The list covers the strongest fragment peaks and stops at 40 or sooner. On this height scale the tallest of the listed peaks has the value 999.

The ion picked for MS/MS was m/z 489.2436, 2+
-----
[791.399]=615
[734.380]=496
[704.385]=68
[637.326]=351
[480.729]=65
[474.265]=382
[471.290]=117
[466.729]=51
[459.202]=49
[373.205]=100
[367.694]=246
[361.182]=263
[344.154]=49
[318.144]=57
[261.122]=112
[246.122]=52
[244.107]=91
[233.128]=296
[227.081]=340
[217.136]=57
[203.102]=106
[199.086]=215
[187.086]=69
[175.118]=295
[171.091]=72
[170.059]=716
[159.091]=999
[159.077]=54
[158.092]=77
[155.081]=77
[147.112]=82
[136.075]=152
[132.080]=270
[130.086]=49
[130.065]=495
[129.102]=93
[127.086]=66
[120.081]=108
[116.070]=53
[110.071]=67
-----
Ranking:
1) WGPYLGER 99%
PTMs: none | Formula: C46H64N12O12 | Calculated monoisotopic mass: 976.4767 Da | Precursor mass error: -4.1 ppm | Intensity explained: 59% | Bond coverage: 6 of 7 | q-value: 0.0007 | Protein match: Mannosyl-oligosaccharide glucosidase (DASC09_063490, A0AAV5QVM8) | Protein positions: 26-33 | Precursor neutral mass: 976.473 Da
Peak labels:
-----
[791.399]=615 <y7>
[734.380]=496 <y6>
[704.385]=68 <?>
[637.326]=351 <y5>
[480.729]=65 <prec-NH3 2+>
[474.265]=382 <y4>
[471.290]=117 <?>
[466.729]=51 <?>
[459.202]=49 <?>
[373.205]=100 <?>
[367.694]=246 <y6 2+>
[361.182]=263 <y3>
[344.154]=49 <y3-NH3>
[318.144]=57 <internal GPY>
[261.122]=112 <internal PY>
[246.122]=52 <?>
[244.107]=91 <b2>
[233.128]=296 <internal PY-CO>
[227.081]=340 <?>
[217.136]=57 <?>
[203.102]=106 <?>
[199.086]=215 <?>
[187.086]=69 <?>
[175.118]=295 <y1>
[171.091]=72 <?>
[170.059]=716 <?>
[159.091]=999 <immonium W>
[159.077]=54 <?>
[158.092]=77 <y1-NH3>
[155.081]=77 <internal GP>
[147.112]=82 <?>
[136.075]=152 <immonium Y>
[132.080]=270 <?>
[130.086]=49 <?>
[130.065]=495 <?>
[129.102]=93 <?>
[127.086]=66 <internal GP-CO>
[120.081]=108 <?>
[116.070]=53 <?>
[110.071]=67 <?>
-----

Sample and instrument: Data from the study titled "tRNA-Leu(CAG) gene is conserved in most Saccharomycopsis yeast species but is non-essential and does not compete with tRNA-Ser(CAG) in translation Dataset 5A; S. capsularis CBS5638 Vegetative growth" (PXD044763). The sample derives from Saccharomycopsis capsularis. The sample: strain: CBS5638; material: cells; time: 3 days (vegetative growth); medium: YPD agar. Digestion protease: trypsin. Setup: Q Exactive, HCD.